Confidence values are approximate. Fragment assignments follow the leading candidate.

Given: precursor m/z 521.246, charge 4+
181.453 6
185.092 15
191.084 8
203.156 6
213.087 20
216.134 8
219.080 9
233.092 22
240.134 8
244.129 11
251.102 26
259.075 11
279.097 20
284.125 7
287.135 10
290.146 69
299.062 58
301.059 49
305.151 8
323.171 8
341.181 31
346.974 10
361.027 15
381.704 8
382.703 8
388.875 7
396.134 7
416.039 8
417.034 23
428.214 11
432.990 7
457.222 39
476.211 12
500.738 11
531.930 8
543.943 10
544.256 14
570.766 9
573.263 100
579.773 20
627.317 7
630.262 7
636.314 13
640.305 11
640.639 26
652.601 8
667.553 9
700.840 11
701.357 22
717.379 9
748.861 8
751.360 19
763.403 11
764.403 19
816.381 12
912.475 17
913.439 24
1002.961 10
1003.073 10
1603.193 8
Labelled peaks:
y5: 573.263
y2: 290.146
y8^2: 457.222
int(PDK): 341.181
a2: 251.102
y8: 913.439
y6: 701.357
int(PD): 213.087
y11^2: 579.773
b2: 279.097
y14^2: 751.360
int(SP): 185.092
y10^2: 544.256
y12^2: 636.314
y7: 816.381
y4: 476.211
y18^3: 640.305
y9^2: 500.738
int(DK): 244.129
y13^2: 700.840
int(SPDK): 428.214
y15^3: 543.943
y5^2: 287.135
y11-H2O^2: 570.766
int(SK): 216.134
y8^3: 305.151
int(PAD): 284.125
Interpretation: YDSSKTELASSPDKPADDR (prob. 99%)
Modifications: none; Matched intensity: 56%; Bond coverage: 15 of 18; Organism: Chlorobaculum tepidum; Precursor neutral mass: 2080.955 Da; Residues the ladder does not order: A16-D17, D18-R19

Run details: The sample is from Chlorobaculum tepidum TLS. Sample conditions: material: whole cell lysate; time: 40 hours post incubation. Protein digestion was performed with trypsin. How were the ions fragmented? By HCD.